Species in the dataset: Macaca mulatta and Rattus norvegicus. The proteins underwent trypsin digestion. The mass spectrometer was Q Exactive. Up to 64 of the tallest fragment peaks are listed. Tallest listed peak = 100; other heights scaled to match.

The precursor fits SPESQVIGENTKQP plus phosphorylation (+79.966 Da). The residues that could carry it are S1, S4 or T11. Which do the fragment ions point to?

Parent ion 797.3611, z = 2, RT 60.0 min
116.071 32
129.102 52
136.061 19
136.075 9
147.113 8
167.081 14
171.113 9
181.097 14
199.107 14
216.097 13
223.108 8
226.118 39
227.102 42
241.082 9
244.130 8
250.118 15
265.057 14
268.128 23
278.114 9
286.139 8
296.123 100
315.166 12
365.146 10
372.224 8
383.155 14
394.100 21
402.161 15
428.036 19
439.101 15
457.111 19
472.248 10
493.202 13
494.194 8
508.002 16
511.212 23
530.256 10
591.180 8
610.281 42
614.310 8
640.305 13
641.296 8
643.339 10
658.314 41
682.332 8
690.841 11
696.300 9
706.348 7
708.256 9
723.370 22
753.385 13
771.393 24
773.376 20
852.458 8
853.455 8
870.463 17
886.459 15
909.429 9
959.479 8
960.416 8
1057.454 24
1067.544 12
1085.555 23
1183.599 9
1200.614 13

b2 at 265.057, b3 at 394.100 and y11 at 1200.614 can be matched with the modification on S1, but not with it on S4. Localization to S1 is in line with b3 at 394.100, y7 at 773.376 and y8 at 886.459; localization to T11 is not. Answer: S1 (S(+79.97)PESQVIGENTKQP).

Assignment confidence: 99%
Labelled peaks:
116.071 y1
167.081 b2-H3PO4
226.118 y2-H2O
227.102 y2-NH3
244.130 y2
265.057 b2
296.123 b3-H3PO4
315.166 int(SQV)
372.224 y3
383.155 b4-H3PO4
394.100 b3
402.161 int(GENT)
472.248 int(NTKQ)
511.212 b5-H3PO4
591.180 b5-H2O
610.281 b6-H3PO4
690.841 b13-H3PO4++
708.256 b6
723.370 b7-H3PO4
773.376 y7
886.459 y8
909.429 b9-H3PO4
1183.599 y11-NH3
1200.614 y11